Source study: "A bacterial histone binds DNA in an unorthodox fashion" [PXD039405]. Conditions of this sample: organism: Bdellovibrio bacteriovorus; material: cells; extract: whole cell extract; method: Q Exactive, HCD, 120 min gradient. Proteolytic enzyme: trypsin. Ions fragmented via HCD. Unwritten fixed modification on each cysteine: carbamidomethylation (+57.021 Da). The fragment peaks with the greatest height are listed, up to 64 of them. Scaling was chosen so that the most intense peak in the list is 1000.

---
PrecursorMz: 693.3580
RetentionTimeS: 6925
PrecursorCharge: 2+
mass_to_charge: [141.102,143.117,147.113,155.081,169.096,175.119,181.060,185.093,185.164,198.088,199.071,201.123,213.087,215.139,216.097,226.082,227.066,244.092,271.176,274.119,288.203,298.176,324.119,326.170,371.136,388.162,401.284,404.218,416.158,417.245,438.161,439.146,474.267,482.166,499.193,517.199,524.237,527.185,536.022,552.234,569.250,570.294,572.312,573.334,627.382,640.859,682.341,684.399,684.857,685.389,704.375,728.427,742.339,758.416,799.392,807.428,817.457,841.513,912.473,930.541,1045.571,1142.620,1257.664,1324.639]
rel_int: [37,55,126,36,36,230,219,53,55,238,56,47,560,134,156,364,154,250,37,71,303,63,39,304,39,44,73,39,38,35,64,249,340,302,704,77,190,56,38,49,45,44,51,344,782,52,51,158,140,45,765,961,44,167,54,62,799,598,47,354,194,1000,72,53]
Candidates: {"QDPDIIMVGEIR": "99%"}
Chemical formula: C59H100N16O20S
Error: -0.4 ppm
Share of listed intensity explained: 53%
Bonds covered: 11 of 11
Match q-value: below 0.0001
Observed mass: 1384.701 Da
Stretches of unproven order: none
Ion assignments: y1 175.119; y2 288.203; y3 417.245; y4 474.267; y5 573.334; y6 704.375; y7 817.457; y8 930.541; y9 1045.571; y10 1142.620; y11 1257.664; b2 244.092; b5 569.250; b6 682.341; y2-NH3 271.176; b2-H2O 226.082; b2-NH3 227.066; b3-NH3 324.119; b4-H2O 438.161; b4-NH3 439.146; b5-NH3 552.234; a2 216.097; int(DP-CO) 185.093; int(DP) 213.087; int(PDI) 326.170; int(PDIIM) 570.294